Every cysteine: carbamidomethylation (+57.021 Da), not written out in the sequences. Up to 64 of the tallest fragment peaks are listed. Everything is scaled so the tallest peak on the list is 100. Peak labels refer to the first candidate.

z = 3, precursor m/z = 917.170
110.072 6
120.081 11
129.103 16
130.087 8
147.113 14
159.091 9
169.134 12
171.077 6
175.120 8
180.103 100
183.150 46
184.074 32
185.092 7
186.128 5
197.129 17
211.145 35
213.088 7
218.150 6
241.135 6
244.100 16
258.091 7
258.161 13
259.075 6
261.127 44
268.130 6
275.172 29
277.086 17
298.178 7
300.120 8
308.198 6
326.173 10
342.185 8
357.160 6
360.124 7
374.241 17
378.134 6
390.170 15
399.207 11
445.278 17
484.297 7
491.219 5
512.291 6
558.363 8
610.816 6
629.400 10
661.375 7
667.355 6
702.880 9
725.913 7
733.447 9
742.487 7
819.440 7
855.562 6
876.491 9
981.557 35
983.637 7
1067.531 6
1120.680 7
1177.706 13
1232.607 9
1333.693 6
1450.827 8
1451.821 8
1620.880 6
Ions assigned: y1+ at 147.113; y2+ at 218.150; y3+ at 275.172; y4+ at 374.241; y5+ at 445.278; y6+ at 558.363; y7+ at 629.400; y8+ at 742.487; y9+ at 855.562; y10+ at 983.637; y11+ at 1120.680; y12+ at 1177.706; y14+ at 1450.827; y14++ at 725.913; y17++ at 876.491; y19++ at 981.557; b2+ at 261.127; b3+ at 390.170; b4+ at 491.219; y1-H2O+ at 129.103; y1-NH3+ at 130.087; b2-CH4SO+ at 197.129; b3-CH4SO+ at 326.173; int SPI at 298.178; int PIP at 308.198; int PIM at 342.185; int M[Oxidation]ET-H2O at 360.124; int M[Oxidation]ET at 378.134; int PIMG at 399.207; int PIMGI at 512.291; imm H at 110.072; y14+ iso1 at 1451.821
Peptide matches: {"LM[Oxidation]ETSPIPIMGICLGHQLLALAVGAK": "secure"}
Formula: C122H209N31O34S3
Monoisotopic mass: 2748.4740 Da
Matched intensity: 46%
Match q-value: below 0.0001
Precursor neutral mass: 2748.488 Da
Residues whose order the peaks leave open: L1-M2, S5-I7, P8-I9, M10-I12, C13-L14

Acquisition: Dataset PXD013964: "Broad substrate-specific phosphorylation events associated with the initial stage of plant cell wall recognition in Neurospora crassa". The analysed material came from Neurospora crassa. Experimental condition: strain: FGSC 2489; genotype: wild type; medium: Vogel's salts, pre-grown on 2% sucrose; treatment: D-xylose; dose: 2 mM; time: 2 minute. enzyme=trypsin. The instrument was Q Exactive.